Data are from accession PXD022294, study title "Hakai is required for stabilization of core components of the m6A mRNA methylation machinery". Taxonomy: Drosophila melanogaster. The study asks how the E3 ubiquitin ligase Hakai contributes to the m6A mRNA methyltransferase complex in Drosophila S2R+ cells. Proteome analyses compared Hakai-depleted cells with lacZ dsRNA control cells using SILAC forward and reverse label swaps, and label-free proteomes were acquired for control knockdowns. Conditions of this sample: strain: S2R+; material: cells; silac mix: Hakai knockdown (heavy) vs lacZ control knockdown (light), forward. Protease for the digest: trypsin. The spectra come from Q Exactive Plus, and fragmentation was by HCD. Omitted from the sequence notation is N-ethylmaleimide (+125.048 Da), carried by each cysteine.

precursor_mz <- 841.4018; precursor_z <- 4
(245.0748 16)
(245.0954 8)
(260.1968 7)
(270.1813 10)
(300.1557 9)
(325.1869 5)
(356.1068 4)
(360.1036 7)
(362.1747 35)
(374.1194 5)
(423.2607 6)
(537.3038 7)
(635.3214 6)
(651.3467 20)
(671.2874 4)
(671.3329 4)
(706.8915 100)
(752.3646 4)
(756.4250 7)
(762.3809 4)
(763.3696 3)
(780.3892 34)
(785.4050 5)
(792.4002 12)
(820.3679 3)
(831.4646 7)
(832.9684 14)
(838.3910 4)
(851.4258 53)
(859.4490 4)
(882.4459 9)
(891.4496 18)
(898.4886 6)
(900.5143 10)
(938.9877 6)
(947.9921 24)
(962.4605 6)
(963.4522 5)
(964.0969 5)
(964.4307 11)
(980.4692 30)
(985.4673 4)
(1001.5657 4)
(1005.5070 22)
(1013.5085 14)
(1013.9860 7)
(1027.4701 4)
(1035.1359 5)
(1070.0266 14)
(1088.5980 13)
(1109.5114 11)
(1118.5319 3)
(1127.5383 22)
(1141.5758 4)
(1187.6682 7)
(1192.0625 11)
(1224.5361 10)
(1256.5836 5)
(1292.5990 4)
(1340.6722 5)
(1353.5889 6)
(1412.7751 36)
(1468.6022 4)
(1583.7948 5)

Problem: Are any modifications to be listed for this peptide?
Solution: Negative.

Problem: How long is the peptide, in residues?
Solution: The peptide has 29 residues.

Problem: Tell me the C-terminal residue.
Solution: It is lysine (K).

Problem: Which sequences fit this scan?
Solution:
* VEAIDKEIDQQAKDPTIDEDEEAENNYIK (confidence 99%)

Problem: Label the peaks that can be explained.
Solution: 851.43 = y7+, 780.39 = y6+, 980.47 = y8+, 947.99 = b17++, 1005.51 = b18++, 1127.54 = b20++, 651.35 = y5+, 891.45 = b16++, 245.07 = internal-DE, 1070.03 = b19++, 1013.51 = b9+, 792.40 = b14++, 1109.51 = y9+, 1192.06 = b21++, 1224.54 = y10+, 300.16 = b3+, 882.45 = b16-H2O++, 360.10 = internal-DED, 260.20 = y2+, 537.30 = y4+, 635.32 = b11++, 898.49 = b8+, 938.99 = b17-H2O++, 1353.59 = y11+, 423.26 = y3+, 962.46 = y8-H2O+, 1035.14 = b27+++, 1256.58 = b22++, 1340.67 = b12+, 785.41 = b7+, 374.12 = internal-EDE, 1583.79 = b14+, 1141.58 = b10+, 671.29 = internal-PTIDED, 356.11 = internal-EDE-H2O, 762.38 = y6-H2O+, 1468.60 = y12+, 763.37 = y6-NH3+, 1118.53 = b20-H2O++